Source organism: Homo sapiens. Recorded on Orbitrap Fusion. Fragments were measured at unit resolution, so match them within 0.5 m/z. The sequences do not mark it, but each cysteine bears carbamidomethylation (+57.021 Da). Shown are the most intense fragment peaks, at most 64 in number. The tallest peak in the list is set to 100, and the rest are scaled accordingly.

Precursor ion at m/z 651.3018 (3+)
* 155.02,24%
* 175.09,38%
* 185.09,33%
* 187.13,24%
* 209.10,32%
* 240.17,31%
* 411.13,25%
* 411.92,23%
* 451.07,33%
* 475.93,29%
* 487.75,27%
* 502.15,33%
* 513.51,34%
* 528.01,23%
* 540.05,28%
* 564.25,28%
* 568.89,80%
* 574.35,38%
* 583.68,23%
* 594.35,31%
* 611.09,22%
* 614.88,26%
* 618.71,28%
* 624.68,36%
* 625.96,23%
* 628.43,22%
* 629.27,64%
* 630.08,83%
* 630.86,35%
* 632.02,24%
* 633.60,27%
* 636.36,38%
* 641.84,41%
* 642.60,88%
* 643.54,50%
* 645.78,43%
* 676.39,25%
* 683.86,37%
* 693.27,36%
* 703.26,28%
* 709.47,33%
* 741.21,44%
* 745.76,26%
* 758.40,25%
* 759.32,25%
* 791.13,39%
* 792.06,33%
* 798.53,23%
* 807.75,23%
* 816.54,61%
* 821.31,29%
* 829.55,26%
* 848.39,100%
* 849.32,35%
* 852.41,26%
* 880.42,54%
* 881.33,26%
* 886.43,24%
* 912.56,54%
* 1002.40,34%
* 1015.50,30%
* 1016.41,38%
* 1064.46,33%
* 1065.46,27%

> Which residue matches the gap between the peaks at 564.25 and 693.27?
The difference is 129.02, which corresponds to glutamate (E), residue mass 129.04.

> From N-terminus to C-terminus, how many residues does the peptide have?
It has 16 residues.

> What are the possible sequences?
{"KKDVDDDGEEKELM(+15.99)ER": "99%"}

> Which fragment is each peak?
175.09 y1; 411.13 y6++; 451.07 y3; 475.93 y7++; 502.15 b9++; 540.05 y8++; 564.25 y4; 568.89 y9++; 630.08 b11++; 683.86 y11++; 693.27 y5; 741.21 y12++; 791.13 y13++; 821.31 y6; 848.39 y14++; 912.56 y15++; 1002.40 b9

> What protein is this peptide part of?
ATP-binding cassette sub-family F member 1 (ABCF1, Q8NE71), residues 85 to 100.

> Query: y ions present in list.
y1, y3, y4, y5, y6, y7, y8, y9, y11, y12, y13, y14 and y15.